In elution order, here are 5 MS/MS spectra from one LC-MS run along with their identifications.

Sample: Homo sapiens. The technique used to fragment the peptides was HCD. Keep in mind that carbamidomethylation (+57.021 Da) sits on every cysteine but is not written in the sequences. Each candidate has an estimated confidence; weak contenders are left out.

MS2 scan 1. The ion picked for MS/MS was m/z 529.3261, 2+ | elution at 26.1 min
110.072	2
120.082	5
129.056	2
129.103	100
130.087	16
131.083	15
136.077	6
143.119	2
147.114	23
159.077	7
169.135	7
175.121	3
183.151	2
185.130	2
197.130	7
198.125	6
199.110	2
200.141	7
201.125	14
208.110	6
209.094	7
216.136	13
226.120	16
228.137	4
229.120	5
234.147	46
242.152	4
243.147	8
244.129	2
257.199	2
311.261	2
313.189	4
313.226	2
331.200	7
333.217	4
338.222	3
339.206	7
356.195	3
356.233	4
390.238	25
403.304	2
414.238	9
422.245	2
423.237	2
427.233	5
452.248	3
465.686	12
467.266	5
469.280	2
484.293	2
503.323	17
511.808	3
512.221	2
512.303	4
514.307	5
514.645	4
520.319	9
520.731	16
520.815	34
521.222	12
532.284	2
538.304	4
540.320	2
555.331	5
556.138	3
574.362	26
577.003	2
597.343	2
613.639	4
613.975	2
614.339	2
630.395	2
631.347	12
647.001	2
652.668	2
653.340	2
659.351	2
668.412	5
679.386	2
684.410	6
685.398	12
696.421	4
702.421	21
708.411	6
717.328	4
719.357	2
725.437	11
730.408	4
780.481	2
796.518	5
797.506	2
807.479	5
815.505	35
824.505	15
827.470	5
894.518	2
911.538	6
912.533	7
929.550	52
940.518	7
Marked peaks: 129.103 [y1-H2O], 929.550 [y9], 234.147 [y2], 815.505 [y8], 520.815 [precursor-NH3^2+], 574.362 [y6], 390.238 [y4], 147.114 [y1], 702.421 [y7], 503.323 [y5], 130.087 [y1-NH3], 226.120 [b2-NH3], 824.505 [b8], 216.136 [y2-H2O], 685.398 [y7-NH3], 725.437 [b7], 520.319 [precursor-H2O^2+], 243.147 [b2], 200.141 [int. NL-CO], 339.206 [b3-NH3], 912.533 [b9 isotope], 684.410 [y7-H2O], 911.538 [b9], 708.411 [b7-NH3], 668.412 [b6], 467.266 [b4-NH3], 807.479 [b8-NH3], 555.331 [b5], 427.233 [int. NLQA], 333.217 [y3], 538.304 [b5-NH3], 356.233 [b3], 242.152 [int. LQ], 313.189 [int. LQA], 228.137 [int. NL], 338.222 [b3-H2O], 356.195 [int. NLQ], 484.293 [b4], 894.518 [b9-NH3], 244.129 [int. GVS], 185.130 [int. AL]
Ranking:
  KNLQALGVSK (prob. 99%)
PTMs: none
Matched intensity: 68%
Bond coverage: 9 of 9
Stretches of unproven order: none

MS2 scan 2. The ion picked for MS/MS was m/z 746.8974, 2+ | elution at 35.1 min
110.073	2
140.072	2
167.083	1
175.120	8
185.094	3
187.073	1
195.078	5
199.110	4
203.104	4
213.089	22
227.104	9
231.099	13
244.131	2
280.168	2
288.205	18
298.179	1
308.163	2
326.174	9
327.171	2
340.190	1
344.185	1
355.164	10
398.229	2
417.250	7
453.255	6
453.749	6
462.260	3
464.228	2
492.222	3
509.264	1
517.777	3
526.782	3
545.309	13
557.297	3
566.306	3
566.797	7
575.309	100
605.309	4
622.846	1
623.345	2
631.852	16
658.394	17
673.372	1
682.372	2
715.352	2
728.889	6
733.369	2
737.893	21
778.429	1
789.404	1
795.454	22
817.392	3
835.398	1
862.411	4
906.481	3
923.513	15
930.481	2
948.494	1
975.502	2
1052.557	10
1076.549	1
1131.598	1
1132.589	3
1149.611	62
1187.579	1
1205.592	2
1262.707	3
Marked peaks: 575.309 [y9^2+], 1149.611 [y9], 213.089 [b2-H2O], 795.454 [y6], 737.893 [precursor-H2O^2+], 288.205 [y2], 658.394 [y5], 631.852 [y10^2+], 923.513 [y7], 545.309 [y4], 231.099 [b2], 355.164 [int. PEQ], 1052.557 [y8], 326.174 [b3-H2O], 227.104 [int. PE], 175.120 [y1], 566.797 [y9-NH3^2+], 417.250 [y3], 453.255 [y7-H2O^2+], 453.749 [y7-NH3^2+], 605.309 [int. PEQHL], 203.104 [a2], 199.110 [int. PE-CO], 526.782 [y8^2+], 462.260 [y7^2+], 566.306 [y9-H2O^2+], 1132.589 [y9-NH3], 906.481 [y7-NH3], 492.222 [int. PEQH], 817.392 [b7-H2O], 517.777 [y8-H2O^2+], 733.369 [int. PEQHLQ], 682.372 [y11^2+], 1205.592 [b10], 398.229 [y6^2+], 930.481 [b8-H2O], 623.345 [y10-H2O^2+ isotope], 110.073 [H immonium], 835.398 [b7], 1187.579 [b10-H2O], 622.846 [y10-H2O^2+], 340.190 [int. LPE], 673.372 [y11-H2O^2+], 778.429 [y6-NH3], 948.494 [b8], 344.185 [b3], 1076.549 [b9], 1131.598 [y9-H2O]
Ranking:
  ETLPEQHLQELR (prob. 99%)
PTMs: none
Matched intensity: 91%
Bond coverage: 11 of 11
Stretches of unproven order: none

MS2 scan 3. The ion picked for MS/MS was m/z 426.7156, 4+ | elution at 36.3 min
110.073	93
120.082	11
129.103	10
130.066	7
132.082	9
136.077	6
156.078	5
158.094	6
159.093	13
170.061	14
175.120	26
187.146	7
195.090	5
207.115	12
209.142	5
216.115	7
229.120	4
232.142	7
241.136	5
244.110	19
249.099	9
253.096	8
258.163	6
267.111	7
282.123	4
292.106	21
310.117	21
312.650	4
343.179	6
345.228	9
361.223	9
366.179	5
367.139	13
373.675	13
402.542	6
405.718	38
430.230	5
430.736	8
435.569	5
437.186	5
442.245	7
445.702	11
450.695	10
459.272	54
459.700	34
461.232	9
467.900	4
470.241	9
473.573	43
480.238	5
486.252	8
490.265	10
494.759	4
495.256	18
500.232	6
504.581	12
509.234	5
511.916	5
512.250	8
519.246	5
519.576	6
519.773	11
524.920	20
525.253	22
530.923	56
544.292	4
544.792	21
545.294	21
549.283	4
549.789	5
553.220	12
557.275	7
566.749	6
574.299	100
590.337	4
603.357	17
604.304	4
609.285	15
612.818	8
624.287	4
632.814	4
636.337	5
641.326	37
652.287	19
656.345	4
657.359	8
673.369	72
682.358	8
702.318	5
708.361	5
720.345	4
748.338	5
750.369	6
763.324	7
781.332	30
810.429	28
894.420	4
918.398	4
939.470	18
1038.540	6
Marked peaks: 574.299 [y5], 110.073 [H immonium], 673.369 [y6], 530.923 [y14^3+], 459.272 [y4], 473.573 [y12^3+], 405.718 [y7^2+], 641.326 [y11^2+], 810.429 [y7], 175.120 [y1], 310.117 [int. GDH], 244.110 [int. GW], 939.470 [y8], 367.139 [int. GDHG], 159.093 [W immonium], 519.773 [y9^2+], 249.099 [int. EH-H2O], 461.232 [y8-H2O^2+], 345.228 [y3], 470.241 [y8^2+], 612.818 [y10^2+], 512.250 [y13^3+ isotope], 253.096 [int. DH], 442.245 [y4-NH3], 267.111 [int. EH], 216.115 [int. GW-CO], 557.275 [y5-NH3], 343.179 [int. GWV], 1038.540 [y9], 158.094 [y1-NH3], 195.090 [int. HG], 480.238 [int. HGWV], 511.916 [y13^3+], 366.179 [int. VEH], 656.345 [y6-NH3], 604.304 [y10-NH3^2+], 632.814 [y11-NH3^2+], 894.420 [b8], 229.120 [int. VE]
Ranking:
  LGDHGWVEHVDNGIR (prob. 99%)
PTMs: none
Matched intensity: 58%
Bond coverage: 13 of 14
Stretches of unproven order: G13-I14

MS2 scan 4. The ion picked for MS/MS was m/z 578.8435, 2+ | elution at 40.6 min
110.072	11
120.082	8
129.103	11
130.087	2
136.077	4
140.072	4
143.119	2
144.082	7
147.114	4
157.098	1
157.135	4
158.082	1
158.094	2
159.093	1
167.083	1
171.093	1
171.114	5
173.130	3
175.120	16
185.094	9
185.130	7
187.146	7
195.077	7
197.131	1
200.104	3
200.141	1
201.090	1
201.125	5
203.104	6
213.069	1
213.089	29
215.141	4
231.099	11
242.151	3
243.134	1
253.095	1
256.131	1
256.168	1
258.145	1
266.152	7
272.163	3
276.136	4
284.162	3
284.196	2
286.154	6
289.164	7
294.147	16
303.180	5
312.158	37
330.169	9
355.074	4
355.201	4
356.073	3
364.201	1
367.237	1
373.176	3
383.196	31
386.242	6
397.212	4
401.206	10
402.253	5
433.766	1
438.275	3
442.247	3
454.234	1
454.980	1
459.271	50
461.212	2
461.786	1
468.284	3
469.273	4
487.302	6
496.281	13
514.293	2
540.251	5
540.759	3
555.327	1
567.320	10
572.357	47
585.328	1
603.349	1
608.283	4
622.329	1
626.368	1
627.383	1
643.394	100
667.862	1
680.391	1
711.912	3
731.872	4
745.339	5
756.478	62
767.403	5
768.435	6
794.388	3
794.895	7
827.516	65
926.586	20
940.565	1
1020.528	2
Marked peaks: 643.394 [y6], 827.516 [y8], 756.478 [y7], 459.271 [y4], 572.357 [y5], 312.158 [b3-H2O], 383.196 [b4-H2O], 213.089 [b2-H2O], 926.586 [y9], 175.120 [y1], 496.281 [b5-H2O], 129.103 [int. GV-CO], 231.099 [b2], 567.320 [b6-H2O], 401.206 [b4], 330.169 [b3], 185.130 [int. AL], 286.154 [y2-NH3], 203.104 [a2], 201.125 [int. TV], 303.180 [y2], 171.114 [int. VA], 402.253 [y3], 157.135 [int. AL-CO], 442.247 [y4-NH3], 272.163 [int. TVA], 242.151 [int. ALG], 173.130 [int. TV-CO], 514.293 [b5], 143.119 [int. VA-CO], 158.094 [y1-NH3], 626.368 [y6-NH3], 157.098 [int. GV], 555.327 [y5-NH3], 585.328 [b6], 256.168 [int. ALA]
Ranking:
  ETVALALGVQR (prob. 99%)
PTMs: none
Matched intensity: 72%
Bond coverage: 9 of 10
Stretches of unproven order: E1-T2

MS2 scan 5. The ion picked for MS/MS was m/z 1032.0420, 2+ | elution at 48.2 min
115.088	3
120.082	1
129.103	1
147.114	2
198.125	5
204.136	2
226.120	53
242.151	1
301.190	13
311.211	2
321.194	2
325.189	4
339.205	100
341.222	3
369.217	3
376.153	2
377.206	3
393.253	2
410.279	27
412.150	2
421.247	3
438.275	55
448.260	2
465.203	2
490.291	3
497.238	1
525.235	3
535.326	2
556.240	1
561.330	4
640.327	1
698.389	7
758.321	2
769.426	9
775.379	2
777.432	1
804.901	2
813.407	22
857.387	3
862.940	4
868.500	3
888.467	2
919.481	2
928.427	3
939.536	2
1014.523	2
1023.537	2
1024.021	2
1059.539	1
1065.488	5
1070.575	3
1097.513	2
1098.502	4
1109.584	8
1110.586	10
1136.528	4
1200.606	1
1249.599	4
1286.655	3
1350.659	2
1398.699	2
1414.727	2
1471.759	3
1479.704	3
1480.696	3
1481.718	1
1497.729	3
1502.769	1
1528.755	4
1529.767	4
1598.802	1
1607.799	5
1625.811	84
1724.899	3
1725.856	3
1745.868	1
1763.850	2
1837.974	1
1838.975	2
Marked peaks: 339.205 [b3], 1625.811 [y17], 438.275 [b4], 226.120 [b2], 410.279 [a4], 813.407 [y17^2+], 769.426 [y7], 698.389 [y6], 1607.799 [y17-H2O], 198.125 [a2], 862.940 [y18^2+], 561.330 [y5], 1529.767 [y16 isotope], 1528.755 [y16], 377.206 [y3], 1286.655 [y12], 341.222 [int. QLV], 1070.575 [y10], 868.500 [y8], 490.291 [y4], 421.247 [b4-NH3], 919.481 [y19^2+], 939.536 [y9], 1838.975 [y19 isotope], 1023.537 [precursor-NH3^2+], 321.194 [b3-H2O], 535.326 [b5], 147.114 [y1], 804.901 [y17-NH3^2+], 311.211 [a3], 1837.974 [y19], 777.432 [b9], 129.103 [y1-H2O], 242.151 [int. QL]
Ranking:
  PQLVPGGGASEMAVAHALTEK (prob. 99%)
PTMs: none
Matched intensity: 77%
Bond coverage: 14 of 20
Stretches of unproven order: P1-Q2, G6-A9, S10-E11, T19-E20